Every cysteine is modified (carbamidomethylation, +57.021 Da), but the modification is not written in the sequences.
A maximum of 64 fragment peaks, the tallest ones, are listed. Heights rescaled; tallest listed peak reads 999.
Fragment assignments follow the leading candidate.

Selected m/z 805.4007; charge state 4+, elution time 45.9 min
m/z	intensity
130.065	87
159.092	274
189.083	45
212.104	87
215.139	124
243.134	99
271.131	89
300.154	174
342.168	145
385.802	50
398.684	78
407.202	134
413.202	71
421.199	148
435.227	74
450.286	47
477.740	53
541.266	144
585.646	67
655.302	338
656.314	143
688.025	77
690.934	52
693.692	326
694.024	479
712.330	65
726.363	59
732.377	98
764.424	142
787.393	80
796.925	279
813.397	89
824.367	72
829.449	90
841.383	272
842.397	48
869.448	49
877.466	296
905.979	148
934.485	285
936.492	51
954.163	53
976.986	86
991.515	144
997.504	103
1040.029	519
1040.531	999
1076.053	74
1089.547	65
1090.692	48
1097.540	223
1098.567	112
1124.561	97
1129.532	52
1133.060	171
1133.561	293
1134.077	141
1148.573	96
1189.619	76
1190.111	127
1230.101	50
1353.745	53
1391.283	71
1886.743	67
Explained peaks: {"1040.53": "y_20 2+ 13C", "1040.03": "y_20 2+", "694.02": "y_20 3+ 13C", "655.30": "b_6", "693.69": "y_20 3+", "877.47": "y_16 2+", "1133.56": "y_22 2+ 13C", "934.49": "y_18 2+", "159.09": "Imm-W", "841.38": "b_7", "1097.54": "y_21 2+", "300.15": "LAD internal", "1133.06": "y_22 2+", "905.98": "y_17 2+", "342.17": "b_3", "991.52": "y_19 2+", "541.27": "b_5", "764.42": "y_14 2+", "1190.11": "y_23 2+ 13C", "243.13": "a_2", "1124.56": "y_22-NH3 2+", "271.13": "b_2", "212.10": "PN internal", "1189.62": "y_23 2+", "824.37": "b_7-NH3", "413.20": "b_4"}
Match: [Acetyl]-IDAAQNWLADPNGGPEGEEQIRGALAEARK, strong, 90%
Formula: C137H216N42O48 | Matched intensity: 66% | Backbone bonds with an ion: 14 of 29 | Protein match: Vinculin (VCL, P18206) | Residues: 388-417 | Precursor neutral mass: 3217.574 Da | Order not fixed by the main ion series: I1-D2, P15-E16, G17-K30

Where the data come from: Species of origin: Homo sapiens. Proteins were digested with trypsin. Fragmentation type: HCD.